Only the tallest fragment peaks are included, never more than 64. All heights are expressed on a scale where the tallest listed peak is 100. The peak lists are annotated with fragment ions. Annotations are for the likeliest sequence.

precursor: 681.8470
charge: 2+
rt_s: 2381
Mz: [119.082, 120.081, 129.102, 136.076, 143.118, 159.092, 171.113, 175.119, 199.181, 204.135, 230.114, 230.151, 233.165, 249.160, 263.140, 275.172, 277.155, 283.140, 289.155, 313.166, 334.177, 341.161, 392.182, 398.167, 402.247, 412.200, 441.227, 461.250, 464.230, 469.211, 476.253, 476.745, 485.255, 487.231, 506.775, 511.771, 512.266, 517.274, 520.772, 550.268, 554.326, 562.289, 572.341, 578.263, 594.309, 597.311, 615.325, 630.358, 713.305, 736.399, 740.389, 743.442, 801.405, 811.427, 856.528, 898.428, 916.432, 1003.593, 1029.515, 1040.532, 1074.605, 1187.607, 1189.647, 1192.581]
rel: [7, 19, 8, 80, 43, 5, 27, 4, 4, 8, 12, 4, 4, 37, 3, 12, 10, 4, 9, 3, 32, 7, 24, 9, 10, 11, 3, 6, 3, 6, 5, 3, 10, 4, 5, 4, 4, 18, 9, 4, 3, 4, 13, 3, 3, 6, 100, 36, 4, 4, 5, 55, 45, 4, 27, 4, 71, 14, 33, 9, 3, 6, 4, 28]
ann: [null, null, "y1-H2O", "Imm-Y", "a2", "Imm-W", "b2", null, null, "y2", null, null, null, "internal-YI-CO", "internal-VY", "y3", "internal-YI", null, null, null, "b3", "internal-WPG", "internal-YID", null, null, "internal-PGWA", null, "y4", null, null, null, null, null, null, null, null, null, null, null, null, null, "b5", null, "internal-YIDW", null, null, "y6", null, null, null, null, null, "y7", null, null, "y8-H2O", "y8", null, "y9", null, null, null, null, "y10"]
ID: AVYIDWPGWAGK, 99%
Theoretical neutral mass: 1361.6768 Da | Explained intensity: 62% | Bond coverage: 8 of 11 | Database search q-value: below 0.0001 | Organism: Cellulophaga lytica | Neutral mass: 1361.679 Da
Looks chimeric with: TQTKIPGQDAFIILDNIR [z=3] - y1 175.119, b2 230.114, y3 402.247, y4 517.274, b5 572.341, y5 630.358, y6 743.442, y7 856.528, y8 1003.593, b10 1040.532, b11 1187.607

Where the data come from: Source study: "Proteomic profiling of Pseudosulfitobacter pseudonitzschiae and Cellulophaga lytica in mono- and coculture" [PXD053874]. Species in the dataset: Cellulophaga lytica and Pseudosulfitobacter pseudonitzschiae. Recorded for this sample: material: cells from agar colonies; medium: RMAR agar (1.2% agar). The proteins had been digested by trypsin. The spectra come from Orbitrap Exploris 480, and fragmentation was by HCD.